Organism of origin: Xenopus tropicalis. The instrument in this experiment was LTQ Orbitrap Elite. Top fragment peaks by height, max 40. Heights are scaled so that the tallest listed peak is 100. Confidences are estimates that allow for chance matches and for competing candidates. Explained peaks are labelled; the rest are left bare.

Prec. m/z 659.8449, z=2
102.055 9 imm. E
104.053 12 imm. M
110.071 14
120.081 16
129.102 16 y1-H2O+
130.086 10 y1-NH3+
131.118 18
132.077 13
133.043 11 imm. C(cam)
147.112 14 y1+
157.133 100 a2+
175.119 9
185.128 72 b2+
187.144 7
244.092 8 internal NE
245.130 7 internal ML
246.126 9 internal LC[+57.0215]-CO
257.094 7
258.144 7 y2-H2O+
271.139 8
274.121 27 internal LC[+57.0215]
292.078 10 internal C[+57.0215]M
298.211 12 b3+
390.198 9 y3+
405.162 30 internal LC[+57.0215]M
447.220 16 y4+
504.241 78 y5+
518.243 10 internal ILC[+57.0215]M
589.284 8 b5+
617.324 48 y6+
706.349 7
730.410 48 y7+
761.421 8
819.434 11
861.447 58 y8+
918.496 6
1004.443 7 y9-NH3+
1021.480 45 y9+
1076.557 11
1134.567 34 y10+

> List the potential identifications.
AILC[+57.0215]MLLGGNEK
Confidence in the match: very strong
Other candidates: none in contention

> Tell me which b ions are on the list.
b2, b3 and b5.